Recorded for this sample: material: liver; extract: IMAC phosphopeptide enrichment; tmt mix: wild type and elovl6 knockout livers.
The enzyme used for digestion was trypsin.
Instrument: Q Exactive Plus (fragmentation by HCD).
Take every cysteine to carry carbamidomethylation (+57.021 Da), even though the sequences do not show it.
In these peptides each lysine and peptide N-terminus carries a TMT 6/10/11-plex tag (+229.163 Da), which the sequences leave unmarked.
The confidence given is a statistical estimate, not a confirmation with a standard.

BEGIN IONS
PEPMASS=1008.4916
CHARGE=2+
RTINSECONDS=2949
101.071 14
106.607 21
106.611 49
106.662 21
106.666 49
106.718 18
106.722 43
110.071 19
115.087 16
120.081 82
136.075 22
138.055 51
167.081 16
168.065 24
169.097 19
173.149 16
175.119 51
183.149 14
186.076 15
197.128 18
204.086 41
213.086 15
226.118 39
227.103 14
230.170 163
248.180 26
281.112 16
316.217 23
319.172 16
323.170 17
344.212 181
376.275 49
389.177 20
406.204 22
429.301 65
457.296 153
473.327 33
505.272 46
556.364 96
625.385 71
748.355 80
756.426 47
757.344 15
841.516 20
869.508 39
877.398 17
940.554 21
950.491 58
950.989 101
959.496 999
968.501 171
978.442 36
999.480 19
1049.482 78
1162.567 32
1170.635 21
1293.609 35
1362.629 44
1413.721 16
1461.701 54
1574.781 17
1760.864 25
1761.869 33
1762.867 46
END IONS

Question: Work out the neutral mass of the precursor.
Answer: 2014.969 Da, where the mass equals 2 times (m/z − 1.00728).

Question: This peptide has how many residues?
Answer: Its length is 17 residues.

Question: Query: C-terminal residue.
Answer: R (arginine).

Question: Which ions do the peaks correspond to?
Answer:
y1: 175.119
y3: 319.172
y4: 406.204
y5: 505.272
y8: 748.355
y9: 877.398
y10: 978.442
y11: 1049.482
y12: 1162.567
y13: 1293.609
b1: 344.212
b2: 457.296
b3: 556.364
y4-NH3: 389.177
y14-H3PO4: 1362.629
y15-H3PO4: 1461.701
y16-H3PO4: 1574.781
b4-H3PO4: 625.385
b5-H3PO4: 756.426
b6-H3PO4: 869.508
b7-H3PO4: 940.554
b9-H3PO4: 1170.635
b12-H3PO4: 1413.721
a1: 316.217
a2: 429.301
p-H3PO4++: 959.496
p-H2O++: 999.480
intact tag: 230.170

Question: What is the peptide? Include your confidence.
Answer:
1. NIVS[+79.9663]MIATEGGEVSGSR [very strong]

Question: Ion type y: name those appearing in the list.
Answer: y1, y3, y4, y5, y8, y9, y10, y11, y12 and y13.

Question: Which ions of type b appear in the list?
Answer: b1, b2 and b3.

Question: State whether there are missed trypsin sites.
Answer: None were missed.

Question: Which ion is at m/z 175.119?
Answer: m/z 175.119 = y1; the last residue (R), charge 1+.